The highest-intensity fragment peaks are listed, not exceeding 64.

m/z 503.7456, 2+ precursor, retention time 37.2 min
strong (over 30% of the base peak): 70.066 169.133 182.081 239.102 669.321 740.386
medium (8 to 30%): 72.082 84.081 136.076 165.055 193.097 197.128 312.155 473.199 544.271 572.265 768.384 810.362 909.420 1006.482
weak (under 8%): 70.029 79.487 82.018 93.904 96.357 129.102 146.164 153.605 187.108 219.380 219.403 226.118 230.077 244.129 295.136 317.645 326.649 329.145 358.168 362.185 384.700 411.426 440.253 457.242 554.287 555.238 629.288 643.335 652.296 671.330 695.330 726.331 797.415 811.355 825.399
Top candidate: PVDKNDVGY
Confidence in the match: 99%
Mods: none | Monoisotopic mass: 1005.4767 Da | Intensity explained: 73% | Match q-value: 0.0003 | Source protein: Histone PARylation factor 1 (HPF1, Q9NWY4) | Residues: 230-238 | Organism: Homo sapiens | Order taken from the database: none
Ion assignments: imm. P at 70.07, imm. V at 72.08, imm. K-17 at 84.08, imm. Y at 136.08, a2 at 169.13, y1 at 182.08, b2 at 197.13, ND internal at 230.08, y2 at 239.10, DK internal at 244.13, b3 at 312.16, b6-17^2+ at 326.65, NDV internal at 329.15, b7^2+ at 384.70, b4 at 440.25, VDKN internal at 457.24, DKND internal at 473.20, b5 at 554.29, b6-17 at 652.30, b6 at 669.32, y6 at 695.33, b7 at 768.38, a8 at 797.42, y7 at 810.36, b8 at 825.40, y8 at 909.42, p at 1006.48

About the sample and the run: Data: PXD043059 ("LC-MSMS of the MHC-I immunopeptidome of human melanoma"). Sampled organism(s): Homo sapiens. Protease digestion: not performed. The instrument in this experiment was orbitrap.